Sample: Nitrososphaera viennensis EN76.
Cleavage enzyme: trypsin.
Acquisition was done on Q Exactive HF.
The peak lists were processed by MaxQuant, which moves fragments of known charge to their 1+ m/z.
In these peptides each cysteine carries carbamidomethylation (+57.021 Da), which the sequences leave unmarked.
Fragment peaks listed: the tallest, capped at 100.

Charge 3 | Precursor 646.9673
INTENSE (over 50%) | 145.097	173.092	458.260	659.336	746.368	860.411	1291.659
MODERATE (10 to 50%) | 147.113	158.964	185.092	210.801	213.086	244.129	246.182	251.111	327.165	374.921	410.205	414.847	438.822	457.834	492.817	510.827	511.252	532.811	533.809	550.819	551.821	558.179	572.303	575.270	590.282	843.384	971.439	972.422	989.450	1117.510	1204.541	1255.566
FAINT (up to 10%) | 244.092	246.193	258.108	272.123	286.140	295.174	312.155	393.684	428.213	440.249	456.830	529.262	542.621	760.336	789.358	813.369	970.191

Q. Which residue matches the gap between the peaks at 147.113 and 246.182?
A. The gap is 99.069, which matches valine (V), residue mass 99.068.

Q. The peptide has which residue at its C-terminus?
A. K (lysine).

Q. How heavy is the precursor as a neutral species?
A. M = (m/z − 1.00728) × 3 = 1937.880 Da.

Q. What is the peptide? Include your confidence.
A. TAATTTTSSGAENSSNPDVK
Confidence: almost certain, 99%
Not ruled out: none

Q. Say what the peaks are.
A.
m/z 458.260: y(4)+
m/z 860.411: y(8)+
m/z 173.092: b(2)+
m/z 746.368: y(7)+
m/z 659.336: y(6)+
m/z 145.097: a(2)+
m/z 246.182: y(2)+
m/z 989.450: y(9)+
m/z 244.129: b(3)+
m/z 147.113: y(1)+
m/z 972.422: y(9)-NH3+
m/z 572.303: y(5)+
m/z 843.384: y(8)-NH3+
m/z 185.092: internal PD-CO
m/z 327.165: b(4)-H2O+
m/z 213.086: internal PD
m/z 971.439: y(9)-H2O+
m/z 1117.510: y(11)+
m/z 1204.541: y(12)+
m/z 440.249: y(4)-H2O+
m/z 258.108: internal GAE
m/z 789.358: y(16)-NH3++
m/z 428.213: b(5)-H2O+
m/z 529.262: b(6)-H2O+
m/z 244.092: internal EN
m/z 312.155: internal PDV